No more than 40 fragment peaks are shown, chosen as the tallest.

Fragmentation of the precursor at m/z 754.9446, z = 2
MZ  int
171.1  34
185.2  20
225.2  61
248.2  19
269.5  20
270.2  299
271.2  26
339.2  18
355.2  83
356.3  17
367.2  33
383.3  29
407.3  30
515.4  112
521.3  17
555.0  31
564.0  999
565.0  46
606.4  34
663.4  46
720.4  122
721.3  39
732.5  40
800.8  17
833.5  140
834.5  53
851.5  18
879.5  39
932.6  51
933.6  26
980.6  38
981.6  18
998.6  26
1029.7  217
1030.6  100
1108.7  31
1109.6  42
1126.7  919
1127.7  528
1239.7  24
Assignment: LGVIPPVLGGPNFTK
Reliability: very strong
Molecular formula: C72H117N17O18
Monoisotopic mass: 1507.8762 Da
Mass error: -1.1 ppm
Intensity explained: 89%
Backbone bonds with an ion: 10 of 14
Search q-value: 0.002
Measured neutral mass: 1507.875 Da
Peptide ends: one end was not made by the enzyme
Peak annotations: y2 (248.2), y5 (606.4), y6 (663.4), y7 (720.4), y8 (833.5), y9 (932.6), y10 (1029.7), y10 2+ (515.4), y11 (1126.7), y11 2+ (564.0), y12 (1239.7), b2 (171.1), b3 (270.2), b4 (383.3), y11-H2O (1108.7), y11-NH3 (1109.6), y11-H2O 2+ (555.0), a4 (355.2), y7 isotope (721.3), y8 isotope (834.5), y9 isotope (933.6), y10 isotope (1030.6), y11 isotope (1127.7)

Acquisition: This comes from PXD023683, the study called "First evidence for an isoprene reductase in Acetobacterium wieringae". Sample details: organism: enrichment culture (Acetobacterium wieringae and Comamonas sp.); material: cells; medium: H2/bicarbonate minimal medium; treatment: isoprene; time: 10 days. The digesting enzyme was trypsin. Peptides were fragmented with HCD and the spectra were recorded on Orbitrap Fusion Lumos. MS2 resolution: low (0.5 m/z tolerance).